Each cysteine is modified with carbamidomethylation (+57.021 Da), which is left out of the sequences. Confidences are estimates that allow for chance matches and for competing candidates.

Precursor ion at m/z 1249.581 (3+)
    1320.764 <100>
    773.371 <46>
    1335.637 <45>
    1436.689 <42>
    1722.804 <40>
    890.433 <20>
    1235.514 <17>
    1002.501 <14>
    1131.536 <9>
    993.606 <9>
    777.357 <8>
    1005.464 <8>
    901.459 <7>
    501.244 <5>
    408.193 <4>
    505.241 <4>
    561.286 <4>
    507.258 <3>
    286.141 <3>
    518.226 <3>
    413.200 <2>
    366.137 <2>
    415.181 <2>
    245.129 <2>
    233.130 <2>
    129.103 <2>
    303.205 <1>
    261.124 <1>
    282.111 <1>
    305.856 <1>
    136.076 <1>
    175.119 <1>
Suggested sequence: KWADFELDDDYELGDLVNTATGFETKPDEEGVK - good
Mods: none | Formula: C166H244N38O61 | Monoisotopic mass: 3745.7159 Da | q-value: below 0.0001 | Neutral mass: 3745.721 Da
Matched peaks: y1-H2O+ at 129.103, imm. Y at 136.076, int LGD at 286.141, y3+ at 303.205, int ELGD at 415.181, b4+ at 501.244, y5+ at 561.286, y7+ at 773.371, b6+ at 777.357, b7+ at 890.433, y8+ at 901.459, y9+ at 1002.501, b8+ at 1005.464, y10+ at 1131.536, b10+ at 1235.514, y12+ at 1335.637, y13+ at 1436.689, y16+ at 1722.804

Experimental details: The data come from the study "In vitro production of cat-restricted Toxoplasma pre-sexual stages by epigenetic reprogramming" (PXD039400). The study covers Homo sapiens and Toxoplasma gondii RH. Conditions of this sample: strain: RH AP2XII-1 mAID / AP2XI-2 mAID; material: infected human foreskin fibroblast cells; genotype: AP2XII-1 and AP2XI-2 conditional double knockdown (auxin-inducible degron); treatment: indole-3-acetic acid (AP2 depletion); time: 48 h; medium: DMEM with 10% fetal bovine serum. Cleaved with trypsin. Measurements were performed with Q Exactive HF as the instrument.